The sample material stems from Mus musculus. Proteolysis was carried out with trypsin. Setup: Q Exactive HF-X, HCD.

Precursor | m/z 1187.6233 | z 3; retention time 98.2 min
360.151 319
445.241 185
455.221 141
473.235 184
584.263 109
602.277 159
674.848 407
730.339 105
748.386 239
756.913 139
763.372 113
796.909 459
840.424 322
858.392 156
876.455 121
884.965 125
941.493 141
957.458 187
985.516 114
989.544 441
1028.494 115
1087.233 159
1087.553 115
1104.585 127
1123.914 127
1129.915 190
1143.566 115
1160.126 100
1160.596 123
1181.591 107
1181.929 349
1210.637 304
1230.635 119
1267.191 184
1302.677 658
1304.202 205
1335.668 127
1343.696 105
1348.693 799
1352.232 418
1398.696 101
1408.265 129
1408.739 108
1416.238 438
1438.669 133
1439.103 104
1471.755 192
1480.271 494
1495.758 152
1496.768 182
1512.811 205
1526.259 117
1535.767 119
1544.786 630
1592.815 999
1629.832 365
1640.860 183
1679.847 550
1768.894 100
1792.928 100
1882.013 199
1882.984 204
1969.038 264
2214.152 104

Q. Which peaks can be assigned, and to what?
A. 763.372 is y6, 876.455 is y7, 989.544 is y8, 1104.585 is y9, 1348.693 is y11, 674.848 is y11++, 1495.758 is y12, 748.386 is y12++, 1592.815 is y13, 796.909 is y13++, 1679.847 is y14, 840.424 is y14++, 1792.928 is y15, 1160.126 is y19++, 1210.637 is y20++, 1267.191 is y21++, 1302.677 is y22++, 1352.232 is y23++, 1416.238 is y24++, 1480.271 is y25++, 1544.786 is y26++, 1629.832 is y28++, 360.151 is b4, 473.235 is b5, 602.277 is b6, 730.339 is b7, 858.392 is b8, 957.458 is b9, 1028.494 is b10, 1640.860 is b15, 1768.894 is b16, 884.965 is b16++, 1882.013 is b17, 941.493 is b17++, 1969.038 is b18, 1087.553 is y9-NH3, 1343.696 is y23-NH3++, 1471.755 is y25-NH3++, 455.221 is b5-H2O, 584.263 is b6-H2O, 445.241 is a5, 1181.929 is precursor-NH3+++, 1496.768 is y12 13C

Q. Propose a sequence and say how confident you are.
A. SSQGLEQQVAITRLEQISPFPFDLIMREAEK
Match confidence: secure, 99%
Runners-up: none

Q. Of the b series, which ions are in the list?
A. b4, b5, b6, b7, b8, b9, b10, b15, b16, b17 and b18.

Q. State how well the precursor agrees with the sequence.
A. Calculated m/z 1187.6188 implies an error of +3.8 ppm.